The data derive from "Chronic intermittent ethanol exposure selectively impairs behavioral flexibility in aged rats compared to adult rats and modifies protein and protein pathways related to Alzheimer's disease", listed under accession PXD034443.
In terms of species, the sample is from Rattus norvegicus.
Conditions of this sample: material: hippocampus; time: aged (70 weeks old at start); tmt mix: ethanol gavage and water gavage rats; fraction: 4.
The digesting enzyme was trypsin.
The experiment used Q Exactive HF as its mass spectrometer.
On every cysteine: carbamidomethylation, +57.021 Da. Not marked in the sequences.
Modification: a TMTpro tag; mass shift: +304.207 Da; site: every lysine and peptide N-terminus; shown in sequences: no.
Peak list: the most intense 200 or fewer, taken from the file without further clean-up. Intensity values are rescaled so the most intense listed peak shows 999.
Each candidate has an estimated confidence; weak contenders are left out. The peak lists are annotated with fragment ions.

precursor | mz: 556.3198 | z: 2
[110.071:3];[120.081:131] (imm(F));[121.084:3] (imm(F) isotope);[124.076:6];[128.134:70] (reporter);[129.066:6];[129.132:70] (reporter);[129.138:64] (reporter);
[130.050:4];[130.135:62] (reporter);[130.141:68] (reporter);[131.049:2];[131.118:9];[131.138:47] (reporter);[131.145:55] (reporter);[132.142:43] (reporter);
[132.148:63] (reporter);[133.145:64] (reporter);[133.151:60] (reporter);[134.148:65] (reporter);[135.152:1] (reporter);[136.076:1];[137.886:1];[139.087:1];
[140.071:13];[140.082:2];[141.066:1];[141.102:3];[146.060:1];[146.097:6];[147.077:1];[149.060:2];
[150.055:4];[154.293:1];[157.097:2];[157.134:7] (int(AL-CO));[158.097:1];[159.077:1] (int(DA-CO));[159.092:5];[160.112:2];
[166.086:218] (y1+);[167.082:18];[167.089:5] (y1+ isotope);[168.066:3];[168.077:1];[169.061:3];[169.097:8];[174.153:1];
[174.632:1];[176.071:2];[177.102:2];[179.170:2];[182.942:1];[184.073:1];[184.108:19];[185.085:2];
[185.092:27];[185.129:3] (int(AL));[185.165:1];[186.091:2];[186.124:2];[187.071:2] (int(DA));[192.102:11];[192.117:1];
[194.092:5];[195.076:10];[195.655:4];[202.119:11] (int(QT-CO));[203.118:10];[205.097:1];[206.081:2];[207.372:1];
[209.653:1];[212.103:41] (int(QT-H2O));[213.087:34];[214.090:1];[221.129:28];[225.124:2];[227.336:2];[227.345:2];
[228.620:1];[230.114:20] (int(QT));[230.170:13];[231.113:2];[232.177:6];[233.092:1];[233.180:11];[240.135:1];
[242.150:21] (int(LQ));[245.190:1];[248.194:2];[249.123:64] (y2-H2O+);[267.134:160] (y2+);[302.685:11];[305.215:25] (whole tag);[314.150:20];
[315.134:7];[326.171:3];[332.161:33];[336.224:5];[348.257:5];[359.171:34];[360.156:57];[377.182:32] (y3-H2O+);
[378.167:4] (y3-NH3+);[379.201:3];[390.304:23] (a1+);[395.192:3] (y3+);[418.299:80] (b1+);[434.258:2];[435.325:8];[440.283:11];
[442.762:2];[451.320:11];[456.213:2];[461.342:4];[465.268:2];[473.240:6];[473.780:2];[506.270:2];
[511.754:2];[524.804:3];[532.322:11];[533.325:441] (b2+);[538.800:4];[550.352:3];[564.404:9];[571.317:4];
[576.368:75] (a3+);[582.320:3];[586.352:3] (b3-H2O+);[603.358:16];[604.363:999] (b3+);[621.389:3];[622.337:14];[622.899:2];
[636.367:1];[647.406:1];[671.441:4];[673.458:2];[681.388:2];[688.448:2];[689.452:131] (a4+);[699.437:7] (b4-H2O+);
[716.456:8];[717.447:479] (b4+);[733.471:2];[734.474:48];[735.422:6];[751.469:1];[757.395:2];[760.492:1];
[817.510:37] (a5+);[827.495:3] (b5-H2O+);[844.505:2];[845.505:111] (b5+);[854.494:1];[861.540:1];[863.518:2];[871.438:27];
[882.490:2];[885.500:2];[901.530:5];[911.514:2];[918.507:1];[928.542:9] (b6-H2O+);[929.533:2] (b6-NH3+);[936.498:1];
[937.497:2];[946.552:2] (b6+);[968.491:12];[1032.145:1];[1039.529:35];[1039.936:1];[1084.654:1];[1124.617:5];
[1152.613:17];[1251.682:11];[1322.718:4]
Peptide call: LDALQTF (0.99)
Modified residues: only the fixed ones
Molecular formula: C45[13C]7H83N9[15N]2O15
Monoisotopic mass: 1110.6246 Da
Intensity explained: 82%
Cleavages seen: 6 of 6
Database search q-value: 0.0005
Protein's organism: Rattus norvegicus
Measured neutral mass: 1110.625 Da
Cleavage: one end was not made by the enzyme
Stretches of unproven order: none